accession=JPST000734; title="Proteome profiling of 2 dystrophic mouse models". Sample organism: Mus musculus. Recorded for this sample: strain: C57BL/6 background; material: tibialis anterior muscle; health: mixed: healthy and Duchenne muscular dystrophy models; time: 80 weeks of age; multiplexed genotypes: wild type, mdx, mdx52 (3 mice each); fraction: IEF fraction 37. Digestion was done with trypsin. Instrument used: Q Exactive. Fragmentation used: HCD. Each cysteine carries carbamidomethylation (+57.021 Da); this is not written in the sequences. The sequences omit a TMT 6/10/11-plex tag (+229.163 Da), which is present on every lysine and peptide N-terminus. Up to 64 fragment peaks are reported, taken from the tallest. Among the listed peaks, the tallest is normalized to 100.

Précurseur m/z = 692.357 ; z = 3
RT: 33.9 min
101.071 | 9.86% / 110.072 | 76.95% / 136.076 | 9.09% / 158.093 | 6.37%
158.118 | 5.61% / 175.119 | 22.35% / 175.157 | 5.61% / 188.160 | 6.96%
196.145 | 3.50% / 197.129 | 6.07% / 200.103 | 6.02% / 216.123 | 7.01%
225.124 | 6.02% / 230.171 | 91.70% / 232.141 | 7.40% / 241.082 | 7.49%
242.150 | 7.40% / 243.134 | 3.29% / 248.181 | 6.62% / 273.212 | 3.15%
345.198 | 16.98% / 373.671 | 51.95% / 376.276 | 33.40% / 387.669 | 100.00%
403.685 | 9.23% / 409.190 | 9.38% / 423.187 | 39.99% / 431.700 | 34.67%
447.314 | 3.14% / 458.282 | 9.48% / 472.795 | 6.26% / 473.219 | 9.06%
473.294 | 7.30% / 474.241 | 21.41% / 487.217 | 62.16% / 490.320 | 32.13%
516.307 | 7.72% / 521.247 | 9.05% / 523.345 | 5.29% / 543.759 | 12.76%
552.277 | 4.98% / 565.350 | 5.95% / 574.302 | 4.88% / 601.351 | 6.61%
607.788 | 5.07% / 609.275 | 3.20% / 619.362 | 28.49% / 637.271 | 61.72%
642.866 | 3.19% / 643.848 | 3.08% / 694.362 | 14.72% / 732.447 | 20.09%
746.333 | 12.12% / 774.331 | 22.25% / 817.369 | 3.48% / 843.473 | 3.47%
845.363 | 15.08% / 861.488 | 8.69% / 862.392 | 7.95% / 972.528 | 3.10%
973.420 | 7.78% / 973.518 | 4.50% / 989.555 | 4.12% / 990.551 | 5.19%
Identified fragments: 376.28: y1+ +K; 490.32: y2+ +N; 619.36: y3+ +E; 732.45: y4+ +L; 861.49: y5+ +E; 989.56: y6+ +Q; 345.20: b1+ +D; 474.24: b2+ +E; 637.27: b3+ +M(diox); 774.33: b4+ +H; 387.67: b4++; 845.36: b5+ +A; 423.19: b5++; 973.42: b6+ +Q; 487.22: b6++; 543.76: b7++ +L; 607.79: b8++ +Q; 473.29: y2-NH3+; 601.35: y3-H2O+; 843.47: y5-H2O+; 972.53: y6-NH3+; 609.28: a3+; 746.33: a4+; 817.37: a5+; 200.10: int AQ; 225.12: int EL-H2O; 242.15: int QL; 243.13: int EL; 101.07: immonium Q; 110.07: immonium H; 230.17: tag ion
Likeliest peptide: DEM(diox)HAQLQELENK
Estimated probability: 90%
PTMs: dioxidation on M3 | Calculated mass: 2074.0407 Da | Backbone bonds with an ion: 12 of 12 | Neutral mass: 2074.049 Da | Stretches of unproven order: none